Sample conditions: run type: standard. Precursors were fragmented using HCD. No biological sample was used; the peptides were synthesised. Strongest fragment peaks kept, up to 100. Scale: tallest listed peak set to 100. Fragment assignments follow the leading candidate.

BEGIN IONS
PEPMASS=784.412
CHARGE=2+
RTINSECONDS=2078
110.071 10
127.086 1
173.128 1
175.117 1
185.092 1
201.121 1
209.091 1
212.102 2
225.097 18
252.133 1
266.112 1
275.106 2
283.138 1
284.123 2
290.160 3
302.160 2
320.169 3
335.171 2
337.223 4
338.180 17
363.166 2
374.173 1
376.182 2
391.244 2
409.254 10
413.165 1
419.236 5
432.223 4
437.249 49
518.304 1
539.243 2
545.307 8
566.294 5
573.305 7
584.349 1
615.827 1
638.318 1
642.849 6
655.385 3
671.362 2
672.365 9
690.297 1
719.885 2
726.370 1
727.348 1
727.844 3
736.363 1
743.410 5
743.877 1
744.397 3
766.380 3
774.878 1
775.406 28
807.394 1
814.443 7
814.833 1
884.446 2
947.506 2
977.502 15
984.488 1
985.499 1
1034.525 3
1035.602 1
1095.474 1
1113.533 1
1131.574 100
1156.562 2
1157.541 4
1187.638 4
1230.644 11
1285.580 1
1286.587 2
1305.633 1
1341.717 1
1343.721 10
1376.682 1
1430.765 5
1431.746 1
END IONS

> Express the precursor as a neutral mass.
The m/z less the proton mass (1.00728), all multiplied by 2, is 1566.809 Da.

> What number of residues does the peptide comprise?
Length: 15 residues.

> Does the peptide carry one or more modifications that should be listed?
No, there is none to report.

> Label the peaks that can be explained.
175.117: y(1) +R
584.349: y(6)
655.385: y(7) +A
947.506: y(9) +YE
1034.525: y(10) +S
1131.574: y(11) +P
566.294: y(11)^2
1230.644: y(12) +V
615.827: y(12)^2
1343.721: y(13) +L
672.365: y(13)^2
1430.765: y(14) +S
225.097: b(2) +HS
338.180: b(3) +L
437.249: b(4) +V
984.488: b(9)
320.169: b(3)-18
419.236: b(4)-18
766.380: b(7)-18
409.254: a(4)
775.406: precursor-18^2
173.128: SL-28 internal
185.092: PS internal
201.121: SL internal
110.071: immonium H

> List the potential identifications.
1. HSLVPSYEAPAAAVR [confident]

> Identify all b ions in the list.
b2, b3, b4 and b9.

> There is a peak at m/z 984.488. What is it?
The peak at m/z 984.488 is the ion b(9), which here means the first 9 residues (HSLVPSYEA), charge 1+.